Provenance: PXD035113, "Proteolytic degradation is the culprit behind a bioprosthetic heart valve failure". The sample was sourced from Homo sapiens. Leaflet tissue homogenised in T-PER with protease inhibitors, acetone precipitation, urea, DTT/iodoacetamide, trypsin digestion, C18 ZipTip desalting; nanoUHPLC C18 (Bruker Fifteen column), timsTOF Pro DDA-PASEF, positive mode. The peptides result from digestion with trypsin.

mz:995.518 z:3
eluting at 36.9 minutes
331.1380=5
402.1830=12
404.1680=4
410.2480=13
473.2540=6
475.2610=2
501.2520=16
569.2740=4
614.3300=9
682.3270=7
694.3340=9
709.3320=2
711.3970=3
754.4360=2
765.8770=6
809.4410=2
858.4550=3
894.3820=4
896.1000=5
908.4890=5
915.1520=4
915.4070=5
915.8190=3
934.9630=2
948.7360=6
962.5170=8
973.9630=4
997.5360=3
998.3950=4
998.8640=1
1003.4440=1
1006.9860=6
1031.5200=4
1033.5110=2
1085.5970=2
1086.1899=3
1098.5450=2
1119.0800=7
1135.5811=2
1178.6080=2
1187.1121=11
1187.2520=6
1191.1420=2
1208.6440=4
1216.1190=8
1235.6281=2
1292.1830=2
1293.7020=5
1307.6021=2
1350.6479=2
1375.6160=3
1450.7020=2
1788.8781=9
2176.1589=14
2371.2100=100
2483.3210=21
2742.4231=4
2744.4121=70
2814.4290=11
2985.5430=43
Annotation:
- 402.18: b3
- 473.25: a4
- 501.25: b4
- 614.33: b5
- 711.40: b6
- 908.49: y16++
- 1031.52: y18++
- 1178.61: y10-H2O
- 1208.64: b11-H2O
- 1292.18: y23++
- 1293.70: y11
- 1788.88: b16
- 2371.21: y21
- 2814.43: y25
Interpretation: [Carbamidomethyl]-IAC[Carbamidomethyl]VLPVLMDGIQSHPQKPFYTVGEK
ID confidence: long shot
Close rivals: -